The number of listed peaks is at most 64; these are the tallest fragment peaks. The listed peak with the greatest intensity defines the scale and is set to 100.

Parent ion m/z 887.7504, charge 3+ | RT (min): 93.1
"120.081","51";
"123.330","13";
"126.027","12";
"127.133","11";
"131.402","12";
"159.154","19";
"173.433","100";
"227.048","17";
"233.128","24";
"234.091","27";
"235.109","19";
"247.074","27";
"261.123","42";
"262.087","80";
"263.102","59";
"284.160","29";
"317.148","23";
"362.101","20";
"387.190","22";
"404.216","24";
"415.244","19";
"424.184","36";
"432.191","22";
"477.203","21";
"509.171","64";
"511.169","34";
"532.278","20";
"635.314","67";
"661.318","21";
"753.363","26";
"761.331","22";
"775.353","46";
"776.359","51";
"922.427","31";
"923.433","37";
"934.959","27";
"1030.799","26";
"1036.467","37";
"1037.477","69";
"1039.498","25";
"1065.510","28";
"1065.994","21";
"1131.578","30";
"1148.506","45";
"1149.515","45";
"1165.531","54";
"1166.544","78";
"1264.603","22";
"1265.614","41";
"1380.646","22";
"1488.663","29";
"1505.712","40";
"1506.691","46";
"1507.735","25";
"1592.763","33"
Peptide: TC[+57.0215]IGTPYYLSPEIC[+57.0215]ENKPYNNK 90%
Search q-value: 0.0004 | Protein's organism: Mus musculus | Measured neutral mass: 2660.229 Da
Assigned peaks:
234.09 → a2
261.12 → y4-NH3²⁺
262.09 → b2
432.19 → b4
635.31 → y5
753.36 → y12²⁺
775.35 → b7-H2O
934.96 → y15²⁺
1148.51 → y9-H2O
1149.52 → y9-NH3
1166.54 → y9
1488.66 → y12-NH3
1505.71 → y12
1592.76 → y13
Further peaks fit a co-eluting peptide: FDMDVQNFNEQQEK [z=2] - b2 263.10, y3 404.22, b4 509.17, y4 532.28, y5 661.32, y7 922.43

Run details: Sample source (organism): Mus musculus. Sample details: material: testis lysate; treatment: SLX/SLXL1 antibody immunoprecipitation. Proteolysis was carried out with trypsin. The experiment used HCD for fragmentation.